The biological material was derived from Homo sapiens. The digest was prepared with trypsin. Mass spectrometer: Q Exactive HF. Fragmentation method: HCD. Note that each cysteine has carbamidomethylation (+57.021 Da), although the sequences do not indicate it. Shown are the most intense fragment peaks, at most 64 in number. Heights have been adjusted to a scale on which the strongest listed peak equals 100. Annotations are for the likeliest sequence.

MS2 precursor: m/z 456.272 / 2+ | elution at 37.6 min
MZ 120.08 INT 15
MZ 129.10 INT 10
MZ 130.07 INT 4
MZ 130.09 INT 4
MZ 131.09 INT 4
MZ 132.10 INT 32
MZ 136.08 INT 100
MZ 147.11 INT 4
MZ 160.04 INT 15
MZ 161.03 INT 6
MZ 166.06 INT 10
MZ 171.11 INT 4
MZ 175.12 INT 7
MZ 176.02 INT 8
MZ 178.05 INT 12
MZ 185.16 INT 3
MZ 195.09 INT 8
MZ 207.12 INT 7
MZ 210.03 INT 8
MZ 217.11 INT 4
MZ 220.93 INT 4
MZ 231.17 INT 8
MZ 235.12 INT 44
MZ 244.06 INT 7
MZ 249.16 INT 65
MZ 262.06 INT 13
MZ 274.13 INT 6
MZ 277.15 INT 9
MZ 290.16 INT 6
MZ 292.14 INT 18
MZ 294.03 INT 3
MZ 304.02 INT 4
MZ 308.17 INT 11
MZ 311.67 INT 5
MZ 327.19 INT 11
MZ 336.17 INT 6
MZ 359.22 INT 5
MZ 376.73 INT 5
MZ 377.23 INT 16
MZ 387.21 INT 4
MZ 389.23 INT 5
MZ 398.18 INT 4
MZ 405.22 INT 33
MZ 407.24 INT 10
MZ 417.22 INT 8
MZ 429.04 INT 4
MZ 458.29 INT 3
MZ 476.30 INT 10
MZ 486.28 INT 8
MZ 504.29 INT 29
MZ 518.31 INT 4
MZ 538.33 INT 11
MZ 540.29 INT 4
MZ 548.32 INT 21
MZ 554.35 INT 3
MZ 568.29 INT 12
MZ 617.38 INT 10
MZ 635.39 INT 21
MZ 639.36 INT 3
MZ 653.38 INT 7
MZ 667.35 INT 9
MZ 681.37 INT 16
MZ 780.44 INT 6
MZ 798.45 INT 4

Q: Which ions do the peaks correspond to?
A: y1 = 132.10 | imm. Y = 136.08 | y2 = 231.17 | a2 = 249.16 | b2 = 277.15 | internal PHG = 292.14 | internal HGL = 308.17 | internal YPH = 398.18 | internal PHGL = 405.22 | internal HGLV = 407.24 | internal PHGLV = 504.29 | y5 = 538.33 | a5 = 540.29 | b5 = 568.29 | y6 = 635.39 | a6 = 653.38 | b6 = 681.37 | b7 = 780.44 | y7 = 798.45

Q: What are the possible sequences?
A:
* IYPHGLVL: 0.99

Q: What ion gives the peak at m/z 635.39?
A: m/z 635.39 is labelled y6, which refers to the last 6 residues (PHGLVL), charge 1+.

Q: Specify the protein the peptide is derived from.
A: Spermine synthase (SMS, P52788), residues 63 to 70.